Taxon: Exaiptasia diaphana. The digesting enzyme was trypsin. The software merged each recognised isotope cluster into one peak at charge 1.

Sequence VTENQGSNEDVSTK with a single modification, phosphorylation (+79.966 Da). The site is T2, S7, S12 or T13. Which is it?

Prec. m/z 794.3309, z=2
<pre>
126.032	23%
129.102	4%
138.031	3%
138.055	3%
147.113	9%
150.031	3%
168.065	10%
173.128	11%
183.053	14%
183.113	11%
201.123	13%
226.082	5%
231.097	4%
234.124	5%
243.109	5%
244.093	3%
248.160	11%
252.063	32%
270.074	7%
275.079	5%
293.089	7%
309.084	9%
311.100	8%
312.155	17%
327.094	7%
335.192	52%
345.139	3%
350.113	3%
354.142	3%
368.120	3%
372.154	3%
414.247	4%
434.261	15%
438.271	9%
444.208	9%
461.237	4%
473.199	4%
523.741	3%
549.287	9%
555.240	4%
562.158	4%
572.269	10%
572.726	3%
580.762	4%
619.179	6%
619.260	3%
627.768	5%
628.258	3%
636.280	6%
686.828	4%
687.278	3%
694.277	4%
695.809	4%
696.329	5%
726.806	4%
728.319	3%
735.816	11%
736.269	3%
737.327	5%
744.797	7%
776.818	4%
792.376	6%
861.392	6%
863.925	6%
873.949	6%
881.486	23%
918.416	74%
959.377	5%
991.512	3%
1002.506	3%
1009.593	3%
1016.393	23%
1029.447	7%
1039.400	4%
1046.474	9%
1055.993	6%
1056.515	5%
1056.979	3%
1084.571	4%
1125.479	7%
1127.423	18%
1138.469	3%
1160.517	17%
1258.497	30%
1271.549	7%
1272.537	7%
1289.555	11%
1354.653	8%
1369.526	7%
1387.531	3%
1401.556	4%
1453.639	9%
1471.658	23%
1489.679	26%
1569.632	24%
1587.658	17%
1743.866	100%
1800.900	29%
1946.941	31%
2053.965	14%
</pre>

b2 at 201.123, y9 at 1016.393 and y11 at 1258.497 will fit S7 but will not fit T2. S7, not S12, is consistent with y3 at 335.192, y4 at 434.261 and y5 at 549.287. y2 at 248.160, y3 at 335.192 and y4 at 434.261: consistent with S7, not with T13. With the modification at S7, the peptide reads VTENQGS[Phospho]NEDVSTK.

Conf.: high
Fragment annotation: 129.102 (y1-H2O), 147.113 (y1), 173.128 (a2), 183.113 (b2-H2O), 201.123 (b2), 248.160 (y2), 312.155 (b3-H2O), 335.192 (y3), 345.139 (internal-TEN), 354.142 (internal-ENQ-H2O), 372.154 (internal-ENQ), 434.261 (y4), 444.208 (b4), 473.199 (internal-TENQ), 523.741 (y10-H3PO4²⁺), 549.287 (y5), 555.240 (b5-NH3), 572.269 (b5), 572.726 (y10²⁺), 580.762 (y11-H3PO4²⁺), 694.277 (y12²⁺), 695.809 (y13-H3PO4²⁺), 744.797 (y13²⁺), 792.376 (y7), 861.392 (y8-H3PO4), 918.416 (y9-H3PO4), 959.377 (y8), 1016.393 (y9), 1046.474 (y10-H3PO4), 1127.423 (y10-NH3), 1160.517 (y11-H3PO4), 1258.497 (y11), 1289.555 (y12-H3PO4), 1369.526 (y12-H2O), 1387.531 (y12), 1587.658 (precursor)